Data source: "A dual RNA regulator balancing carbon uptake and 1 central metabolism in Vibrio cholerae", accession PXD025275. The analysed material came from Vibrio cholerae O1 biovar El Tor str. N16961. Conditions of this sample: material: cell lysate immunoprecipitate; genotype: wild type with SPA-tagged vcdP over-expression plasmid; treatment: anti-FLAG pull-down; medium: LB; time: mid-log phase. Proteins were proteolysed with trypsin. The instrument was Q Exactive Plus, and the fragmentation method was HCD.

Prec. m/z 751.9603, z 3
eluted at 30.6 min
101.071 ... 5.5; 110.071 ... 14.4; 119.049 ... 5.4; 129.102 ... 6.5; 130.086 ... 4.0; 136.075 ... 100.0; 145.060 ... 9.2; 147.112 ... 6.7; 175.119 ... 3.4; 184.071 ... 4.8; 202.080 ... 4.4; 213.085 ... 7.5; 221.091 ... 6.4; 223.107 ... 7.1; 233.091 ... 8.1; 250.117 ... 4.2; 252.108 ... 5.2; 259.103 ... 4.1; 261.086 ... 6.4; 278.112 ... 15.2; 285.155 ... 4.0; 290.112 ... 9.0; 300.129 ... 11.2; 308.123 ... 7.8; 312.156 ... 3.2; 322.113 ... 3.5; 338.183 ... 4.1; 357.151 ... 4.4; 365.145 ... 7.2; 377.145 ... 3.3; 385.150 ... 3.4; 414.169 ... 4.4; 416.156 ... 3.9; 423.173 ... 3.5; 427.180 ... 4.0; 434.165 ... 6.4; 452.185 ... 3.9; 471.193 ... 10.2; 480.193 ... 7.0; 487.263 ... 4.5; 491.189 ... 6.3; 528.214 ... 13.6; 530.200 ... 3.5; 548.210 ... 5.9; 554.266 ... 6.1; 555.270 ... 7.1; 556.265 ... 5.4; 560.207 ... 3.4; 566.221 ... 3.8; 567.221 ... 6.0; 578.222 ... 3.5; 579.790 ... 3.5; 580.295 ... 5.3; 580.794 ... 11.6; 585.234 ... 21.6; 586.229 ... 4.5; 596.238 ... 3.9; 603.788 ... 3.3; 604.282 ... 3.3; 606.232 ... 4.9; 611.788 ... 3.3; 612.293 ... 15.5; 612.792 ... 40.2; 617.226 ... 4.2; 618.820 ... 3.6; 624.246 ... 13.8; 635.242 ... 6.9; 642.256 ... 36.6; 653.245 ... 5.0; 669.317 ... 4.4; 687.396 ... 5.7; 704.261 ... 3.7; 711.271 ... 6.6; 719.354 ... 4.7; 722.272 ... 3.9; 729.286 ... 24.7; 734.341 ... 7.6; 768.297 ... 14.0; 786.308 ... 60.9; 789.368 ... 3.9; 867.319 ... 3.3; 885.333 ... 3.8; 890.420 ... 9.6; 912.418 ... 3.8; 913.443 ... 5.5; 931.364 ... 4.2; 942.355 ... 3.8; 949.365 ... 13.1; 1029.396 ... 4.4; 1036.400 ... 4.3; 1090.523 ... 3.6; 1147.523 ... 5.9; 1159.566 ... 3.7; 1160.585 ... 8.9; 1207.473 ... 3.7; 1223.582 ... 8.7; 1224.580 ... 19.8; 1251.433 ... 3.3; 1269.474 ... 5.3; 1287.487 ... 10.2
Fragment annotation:
m/z 300.129: y3+
m/z 357.151: y4+
m/z 414.169: y5+
m/z 471.193: y6+
m/z 528.214: y7+
m/z 585.234: y8+
m/z 642.256: y9+
m/z 729.286: y10+
m/z 786.308: y11+
m/z 949.365: y12+
m/z 1036.400: y13+
m/z 1207.473: y16+
m/z 145.060: b2+
m/z 308.123: b3+
m/z 365.145: b4+
m/z 566.221: b7+
m/z 653.245: b8+
m/z 567.221: y8-H2O+
m/z 624.246: y9-H2O+
m/z 711.271: y10-H2O+
m/z 768.297: y11-H2O+
m/z 931.364: y12-H2O+
m/z 290.112: b3-H2O+
m/z 434.165: b5-H2O+
m/z 491.189: b6-H2O+
m/z 548.210: b7-H2O+
m/z 635.242: b8-H2O+
m/z 722.272: b9-H2O+
m/z 885.333: b10-H2O+
m/z 942.355: b11-H2O+
m/z 1029.396: b12-H2O+
m/z 1287.487: b16-H2O+
m/z 184.071: GSG-H2O internal
m/z 202.080: GSG internal
m/z 221.091: YG internal
m/z 252.108: GGH internal
m/z 259.103: GSGG internal
m/z 110.071: imm. H
m/z 136.075: imm. Y
Assignment: GSYGSGGSSYGSGGGSYGSGGGGGGHGS
Certainty: 99%
Formula: C89H124N30O40 | Calculated monoisotopic mass: 2252.8591 Da | Share of listed intensity explained: 56% | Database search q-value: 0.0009 | Protein match: Keratin, type II cytoskeletal 1 (KRT1, P04264) | Position in protein: 550-577 | Precursor neutral mass: 2252.859 Da | Stretches of unproven order: G1-S2, S5-G7, S9-S12, H26-S28